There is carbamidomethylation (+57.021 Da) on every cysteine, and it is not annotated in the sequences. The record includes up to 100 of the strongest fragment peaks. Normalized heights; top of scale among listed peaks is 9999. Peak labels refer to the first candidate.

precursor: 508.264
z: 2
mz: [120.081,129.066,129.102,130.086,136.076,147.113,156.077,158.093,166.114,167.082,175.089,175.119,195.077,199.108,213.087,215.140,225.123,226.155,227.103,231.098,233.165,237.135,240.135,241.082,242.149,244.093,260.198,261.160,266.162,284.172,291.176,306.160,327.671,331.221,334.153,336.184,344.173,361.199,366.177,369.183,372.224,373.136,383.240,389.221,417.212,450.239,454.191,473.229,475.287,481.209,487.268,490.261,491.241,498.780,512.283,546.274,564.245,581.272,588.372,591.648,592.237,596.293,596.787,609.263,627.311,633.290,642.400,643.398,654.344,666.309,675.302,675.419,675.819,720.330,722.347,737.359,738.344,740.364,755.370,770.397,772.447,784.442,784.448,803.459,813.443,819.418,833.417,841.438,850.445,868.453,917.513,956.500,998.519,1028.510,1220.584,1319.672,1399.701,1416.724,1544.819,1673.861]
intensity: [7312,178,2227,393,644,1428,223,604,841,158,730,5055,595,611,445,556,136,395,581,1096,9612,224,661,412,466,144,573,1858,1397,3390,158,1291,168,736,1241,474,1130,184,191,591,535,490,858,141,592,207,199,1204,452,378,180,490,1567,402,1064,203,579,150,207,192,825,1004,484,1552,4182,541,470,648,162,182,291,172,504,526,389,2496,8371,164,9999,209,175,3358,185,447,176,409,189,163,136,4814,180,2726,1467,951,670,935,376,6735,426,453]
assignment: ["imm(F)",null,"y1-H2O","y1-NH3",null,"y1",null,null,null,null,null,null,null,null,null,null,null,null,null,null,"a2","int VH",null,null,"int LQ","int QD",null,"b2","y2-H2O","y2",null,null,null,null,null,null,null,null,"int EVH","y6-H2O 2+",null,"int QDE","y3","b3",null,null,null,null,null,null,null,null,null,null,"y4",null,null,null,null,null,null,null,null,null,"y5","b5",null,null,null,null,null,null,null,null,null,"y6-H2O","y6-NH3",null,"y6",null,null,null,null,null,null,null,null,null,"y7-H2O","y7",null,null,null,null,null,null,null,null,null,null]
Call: FLQDEVHK
How sure: 99%
Modifications: none; Monoisotopic mass: 1014.5134 Da; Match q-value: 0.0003

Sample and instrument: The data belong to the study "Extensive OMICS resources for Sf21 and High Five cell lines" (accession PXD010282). Species in the dataset: Spodoptera frugiperda and Trichoplusia ni. Proteogenomic resource study building genome assemblies and gene predictions for the insect cell lines Sf21 (Spodoptera frugiperda) and High Five (Trichoplusia ni). Deep proteomes of each cell line were acquired to validate predicted genes; there is no experimental treatment. Experimental condition: strain: High Five; material: cells; extract: tryptic peptides, high pH reversed-phase prefractionated; method: MaxQuant Andromeda peak list, HCD FTMS. The protease here was trypsin. Fragment m/z values are singly charged equivalents where a charge could be assigned, and as recorded otherwise.